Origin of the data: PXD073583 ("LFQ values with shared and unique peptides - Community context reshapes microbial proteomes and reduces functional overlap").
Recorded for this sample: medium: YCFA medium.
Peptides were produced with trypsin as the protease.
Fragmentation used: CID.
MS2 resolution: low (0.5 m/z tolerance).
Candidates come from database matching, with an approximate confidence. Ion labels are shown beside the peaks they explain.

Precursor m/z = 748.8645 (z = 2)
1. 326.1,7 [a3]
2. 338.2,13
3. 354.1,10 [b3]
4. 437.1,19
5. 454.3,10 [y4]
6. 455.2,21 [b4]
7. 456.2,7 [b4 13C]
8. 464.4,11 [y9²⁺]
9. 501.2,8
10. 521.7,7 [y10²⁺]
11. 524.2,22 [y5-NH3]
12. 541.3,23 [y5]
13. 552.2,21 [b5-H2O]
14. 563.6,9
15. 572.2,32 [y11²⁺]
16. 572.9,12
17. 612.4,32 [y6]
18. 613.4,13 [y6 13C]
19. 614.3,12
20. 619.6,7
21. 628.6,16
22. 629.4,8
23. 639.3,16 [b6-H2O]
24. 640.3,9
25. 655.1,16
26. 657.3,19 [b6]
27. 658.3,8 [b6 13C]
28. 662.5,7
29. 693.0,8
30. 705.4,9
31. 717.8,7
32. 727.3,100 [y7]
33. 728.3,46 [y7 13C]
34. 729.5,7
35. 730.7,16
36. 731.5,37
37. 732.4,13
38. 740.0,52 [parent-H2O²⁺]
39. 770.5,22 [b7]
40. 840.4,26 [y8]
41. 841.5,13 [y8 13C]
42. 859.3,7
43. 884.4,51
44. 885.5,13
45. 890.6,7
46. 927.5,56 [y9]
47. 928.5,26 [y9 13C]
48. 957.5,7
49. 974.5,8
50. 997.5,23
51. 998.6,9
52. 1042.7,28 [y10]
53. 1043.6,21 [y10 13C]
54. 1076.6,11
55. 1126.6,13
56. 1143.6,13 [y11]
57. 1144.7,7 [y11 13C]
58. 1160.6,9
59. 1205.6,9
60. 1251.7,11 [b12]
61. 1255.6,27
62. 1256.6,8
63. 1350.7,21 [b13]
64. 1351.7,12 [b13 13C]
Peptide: [Gln->pyro-Glu]-QEITDSIDASHAVK (0.99)
Monoisotopic mass: 1495.7155 Da
Mass error: -0.7 ppm
Matched intensity: 62%
Cleavages seen: 10 of 13
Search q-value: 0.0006
From protein: M18 family aminopeptidase (SAMN02745229_02352, A0A1M5ZKM1)
Residues: 231-244
Residues whose order the peaks leave open: Q1-I3, H11-A12